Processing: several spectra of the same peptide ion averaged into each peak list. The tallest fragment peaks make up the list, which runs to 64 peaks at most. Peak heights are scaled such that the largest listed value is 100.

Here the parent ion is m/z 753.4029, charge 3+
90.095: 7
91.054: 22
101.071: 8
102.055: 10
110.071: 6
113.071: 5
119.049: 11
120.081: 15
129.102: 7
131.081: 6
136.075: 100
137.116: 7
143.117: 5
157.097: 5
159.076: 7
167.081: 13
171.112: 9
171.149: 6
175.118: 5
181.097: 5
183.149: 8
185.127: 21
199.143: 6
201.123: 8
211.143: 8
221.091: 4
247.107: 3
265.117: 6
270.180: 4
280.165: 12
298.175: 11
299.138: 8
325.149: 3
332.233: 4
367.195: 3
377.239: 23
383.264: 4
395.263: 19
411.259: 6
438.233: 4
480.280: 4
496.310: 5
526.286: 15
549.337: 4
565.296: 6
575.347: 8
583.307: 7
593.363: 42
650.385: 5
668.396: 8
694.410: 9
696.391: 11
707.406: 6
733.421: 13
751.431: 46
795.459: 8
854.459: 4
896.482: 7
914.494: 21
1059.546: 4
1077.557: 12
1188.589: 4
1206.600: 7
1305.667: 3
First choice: ASPSLLDGIVVEYYGTPTPLR[+10.0083], 99%
Modifications: a heavy SILAC label on R21
Molecular formula: C97[13C]6H162N20[15N]4O32
Monoisotopic mass: 2257.1870 Da
From protein: Ribosome-recycling factor (frr, P0A805)
Protein positions: 32-52
Ion assignments: 136.075 (imm(Y)) | 751.431 (y7) | 593.363 (y5) | 914.494 (y8) | 185.127 (y1) | 395.263 (y3) | 526.286 (int(PSLLD)) | 733.421 (y7-H2O) | 280.165 (int(PSL-H2O)) | 1077.557 (y9) | 298.175 (int(PSL)) | 102.055 (imm(E)) | 171.112 (int(GI)) | 694.410 (y6) | 183.149 (int(PL-CO)) | 201.123 (int(SL)) | 575.347 (y5-H2O) | 211.143 (int(PL)) | 896.482 (y8-H2O) | 159.076 (b2) | 583.307 (int(PSLLDG)) | 1206.600 (y10) | 411.259 (int(PSLL)) | 131.081 (a2) | 199.143 (int(VV)) | 171.149 (int(VV-CO)) | 496.310 (y4) | 143.117 (int(GI-CO)) | 1059.546 (y9-H2O) | 270.180 (int(GIV)) | 1188.589 (y10-H2O) | 854.459 (b9) | 221.091 (int(YG)) | 438.233 (b5-H2O) | 325.149 (b4-H2O) | 1305.667 (y11)

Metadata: The sample was prepared from Escherichia coli. Fragment ions were generated by HCD.